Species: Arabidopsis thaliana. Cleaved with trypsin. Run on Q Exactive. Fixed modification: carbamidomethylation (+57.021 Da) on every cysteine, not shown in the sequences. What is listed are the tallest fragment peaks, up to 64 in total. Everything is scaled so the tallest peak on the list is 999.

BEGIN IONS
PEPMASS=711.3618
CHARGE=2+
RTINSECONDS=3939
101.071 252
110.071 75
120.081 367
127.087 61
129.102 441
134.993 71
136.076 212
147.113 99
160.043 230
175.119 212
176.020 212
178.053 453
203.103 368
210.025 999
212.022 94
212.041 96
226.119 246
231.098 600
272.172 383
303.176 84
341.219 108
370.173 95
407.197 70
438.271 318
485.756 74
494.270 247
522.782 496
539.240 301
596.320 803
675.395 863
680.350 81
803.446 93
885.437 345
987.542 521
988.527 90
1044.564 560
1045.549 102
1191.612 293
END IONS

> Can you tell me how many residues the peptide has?
Residues: 13.

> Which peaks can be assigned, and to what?
101.071 -> immonium Q; 120.081 -> immonium F; 175.119 -> y(1); 203.103 -> a(2); 226.119 -> QP internal; 231.098 -> b(2); 303.176 -> y(3); 370.173 -> GPSQ internal; 485.756 -> y(9)-NH3^2; 494.270 -> y(9)^2; 522.782 -> y(10)^2; 596.320 -> y(11)^2; 675.395 -> y(6); 803.446 -> y(7); 987.542 -> y(9); 1044.564 -> y(10); 1191.612 -> y(11)

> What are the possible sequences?
1. TEFGPSQPFKGAR | almost certain

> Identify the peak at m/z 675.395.
The peak at m/z 675.395 comes from y(6), that is, the last 6 residues (PFKGAR), charge 1+.

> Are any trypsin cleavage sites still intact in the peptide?
Uncut after K10; total 1.